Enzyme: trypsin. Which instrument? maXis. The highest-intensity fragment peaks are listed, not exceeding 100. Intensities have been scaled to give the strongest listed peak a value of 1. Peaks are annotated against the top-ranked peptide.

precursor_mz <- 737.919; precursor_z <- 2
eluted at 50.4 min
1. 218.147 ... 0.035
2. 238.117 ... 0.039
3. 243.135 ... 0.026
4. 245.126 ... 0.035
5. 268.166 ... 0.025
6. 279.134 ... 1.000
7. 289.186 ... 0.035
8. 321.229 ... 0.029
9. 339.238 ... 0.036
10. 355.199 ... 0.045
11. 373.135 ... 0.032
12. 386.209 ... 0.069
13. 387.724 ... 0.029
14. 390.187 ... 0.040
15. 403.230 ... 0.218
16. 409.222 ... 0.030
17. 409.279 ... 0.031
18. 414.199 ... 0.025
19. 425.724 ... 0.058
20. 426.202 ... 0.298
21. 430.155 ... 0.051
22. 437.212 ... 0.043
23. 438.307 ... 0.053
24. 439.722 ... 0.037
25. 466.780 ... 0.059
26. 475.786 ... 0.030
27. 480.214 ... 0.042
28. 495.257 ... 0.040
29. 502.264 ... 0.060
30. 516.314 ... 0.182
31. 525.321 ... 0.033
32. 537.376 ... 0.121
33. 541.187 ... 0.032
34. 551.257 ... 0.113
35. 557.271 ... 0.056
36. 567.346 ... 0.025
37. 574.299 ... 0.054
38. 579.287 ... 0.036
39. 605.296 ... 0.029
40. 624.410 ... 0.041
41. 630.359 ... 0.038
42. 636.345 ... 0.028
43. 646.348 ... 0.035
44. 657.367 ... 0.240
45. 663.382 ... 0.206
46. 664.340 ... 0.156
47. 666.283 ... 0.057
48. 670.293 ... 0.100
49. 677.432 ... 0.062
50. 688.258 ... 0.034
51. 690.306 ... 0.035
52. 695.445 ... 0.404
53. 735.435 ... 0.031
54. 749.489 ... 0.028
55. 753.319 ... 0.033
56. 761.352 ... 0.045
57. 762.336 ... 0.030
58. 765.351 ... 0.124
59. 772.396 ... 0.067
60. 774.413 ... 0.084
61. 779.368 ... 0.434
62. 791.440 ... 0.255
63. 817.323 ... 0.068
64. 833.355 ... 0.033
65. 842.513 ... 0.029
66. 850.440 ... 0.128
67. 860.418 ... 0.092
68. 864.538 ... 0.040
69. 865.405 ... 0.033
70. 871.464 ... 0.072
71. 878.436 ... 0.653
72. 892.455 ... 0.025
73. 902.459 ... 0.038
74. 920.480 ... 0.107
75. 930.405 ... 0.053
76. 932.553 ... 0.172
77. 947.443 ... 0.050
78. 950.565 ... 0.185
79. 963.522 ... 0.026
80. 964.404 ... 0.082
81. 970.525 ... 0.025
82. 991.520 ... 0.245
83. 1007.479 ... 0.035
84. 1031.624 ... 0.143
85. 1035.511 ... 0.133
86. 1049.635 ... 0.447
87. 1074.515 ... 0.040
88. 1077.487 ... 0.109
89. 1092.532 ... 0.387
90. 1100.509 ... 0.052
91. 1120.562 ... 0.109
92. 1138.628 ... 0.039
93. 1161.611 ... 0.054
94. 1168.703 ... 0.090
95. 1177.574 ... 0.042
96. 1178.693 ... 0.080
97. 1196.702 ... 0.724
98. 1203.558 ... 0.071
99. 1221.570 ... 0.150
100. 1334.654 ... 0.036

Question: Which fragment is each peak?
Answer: 279.134: y2 +PY; 426.202: y3 +F; 339.238: b3 +KPI; 438.307: b4 +V; 537.376: b5 +V; 624.410: b6 +S; 695.445: b7 +A; 950.565: b10 +PAS; 475.786: b10++; 1049.635: b11 +V; 525.321: b11++; 1196.702: b12 +F; 321.229: b3-H2O; 677.432: b7-H2O; 932.553: b10-H2O; 466.780: b10-H2O++; 1031.624: b11-H2O; 516.314: b11-H2O++; 1178.693: b12-H2O; 1168.703: a12; 355.199: internal VSAP; 409.279: internal PIVV; 502.264: internal PASVF; 567.346: internal PIVVSA

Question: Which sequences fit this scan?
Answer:
- KPIVVSAPASVFPY, probability 99%

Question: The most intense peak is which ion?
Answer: The annotation at m/z 279.134 is y2, which stands for the last 2 residues (PY), charge 1+.

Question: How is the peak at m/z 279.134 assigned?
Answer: Assignment for m/z 279.134: y2, i.e. the last 2 residues (PY), charge 1+.

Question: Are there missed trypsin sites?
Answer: No missed cleavages.

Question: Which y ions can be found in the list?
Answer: y2 and y3.